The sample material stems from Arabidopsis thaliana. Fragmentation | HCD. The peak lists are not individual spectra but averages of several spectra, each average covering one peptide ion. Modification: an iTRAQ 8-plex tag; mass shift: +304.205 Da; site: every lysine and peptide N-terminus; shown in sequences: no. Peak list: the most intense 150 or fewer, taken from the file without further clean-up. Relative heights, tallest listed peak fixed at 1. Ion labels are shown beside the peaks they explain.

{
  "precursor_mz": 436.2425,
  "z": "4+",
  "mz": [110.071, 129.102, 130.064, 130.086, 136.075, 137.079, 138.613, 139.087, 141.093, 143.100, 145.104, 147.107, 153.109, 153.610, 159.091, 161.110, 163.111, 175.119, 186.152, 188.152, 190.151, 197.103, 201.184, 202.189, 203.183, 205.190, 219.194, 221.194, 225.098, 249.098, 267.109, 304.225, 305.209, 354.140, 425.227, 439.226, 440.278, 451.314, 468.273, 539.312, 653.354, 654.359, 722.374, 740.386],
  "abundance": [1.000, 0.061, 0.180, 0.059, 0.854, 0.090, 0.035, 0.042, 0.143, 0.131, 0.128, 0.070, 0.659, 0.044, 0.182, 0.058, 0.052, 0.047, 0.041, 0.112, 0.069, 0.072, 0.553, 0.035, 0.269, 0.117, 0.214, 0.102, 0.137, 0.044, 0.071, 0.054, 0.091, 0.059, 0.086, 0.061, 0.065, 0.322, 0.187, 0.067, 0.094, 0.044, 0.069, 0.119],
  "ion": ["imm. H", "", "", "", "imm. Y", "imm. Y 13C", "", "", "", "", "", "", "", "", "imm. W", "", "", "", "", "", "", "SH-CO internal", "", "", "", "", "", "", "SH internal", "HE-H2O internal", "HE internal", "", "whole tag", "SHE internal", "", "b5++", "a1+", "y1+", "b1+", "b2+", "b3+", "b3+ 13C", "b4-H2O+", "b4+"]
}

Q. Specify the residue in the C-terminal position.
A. K = lysine.

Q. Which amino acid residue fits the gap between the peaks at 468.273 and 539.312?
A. Peak-to-peak difference 71.039; matches alanine (A), residue mass 71.037.

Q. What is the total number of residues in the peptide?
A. A total of 9 residues.

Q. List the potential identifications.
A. YANSHEWVK (0.99)

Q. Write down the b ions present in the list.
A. b1, b2, b3, b4 and b5.

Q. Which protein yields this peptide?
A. Glycine cleavage system H protein 3, mitochondrial (GDH3, Q9LQL0), residues 44 to 52 (shared; other genes: 1).